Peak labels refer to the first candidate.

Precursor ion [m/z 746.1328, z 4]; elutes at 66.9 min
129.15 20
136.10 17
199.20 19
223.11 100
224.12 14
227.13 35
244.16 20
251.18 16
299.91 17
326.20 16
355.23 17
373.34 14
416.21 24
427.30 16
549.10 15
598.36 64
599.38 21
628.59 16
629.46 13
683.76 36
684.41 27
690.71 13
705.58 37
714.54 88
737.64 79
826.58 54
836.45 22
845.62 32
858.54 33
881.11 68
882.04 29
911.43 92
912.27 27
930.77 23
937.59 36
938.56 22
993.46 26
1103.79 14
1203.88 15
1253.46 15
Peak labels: [(244.16, "y2 +PK"), (598.36, "y5 +PEK"), (299.91, "y5^2"), (373.34, "y6^2 +F"), (858.54, "y7 +L"), (993.46, "y17^2"), (1203.88, "y20^2 +YQE"), (1253.46, "y21^2 +V"), (911.43, "y23^3 +PE"), (251.18, "b2 +SY"), (129.15, "y1-18"), (227.13, "y2-17"), (355.23, "y3-17"), (223.11, "a2"), (136.10, "Y immonium"), (599.38, "y5+i")]
Sequence: SYPEVYQERFPTPESEALLFPEKPK
Match confidence: 90%
PTMs: none; Calculated monoisotopic mass: 2980.4858 Da; Mass error: +5.4 ppm; Bonds covered: 8 of 24; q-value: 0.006; From protein: DEP domain-containing protein 1B (Depdc1b, Q8BH88); Organism: Mus musculus; Stretches of unproven order: S1-Y2, P3-E4, Y6-E8, R9-L18, P21-K23, P24-K25

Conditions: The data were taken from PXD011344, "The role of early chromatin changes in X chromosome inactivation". Taxonomy: Mus musculus. Conditions of this sample: strain: TX1072 female embryonic stem cell line or derived clone; material: embryonic stem cell nuclear extract; extract: anti-FLAG immunoprecipitation, on-bead digest. Proteins were subjected to digestion with trypsin. Data were collected with HCD fragmentation on Orbitrap Fusion. Expect fragment mass errors of up to 0.5 m/z.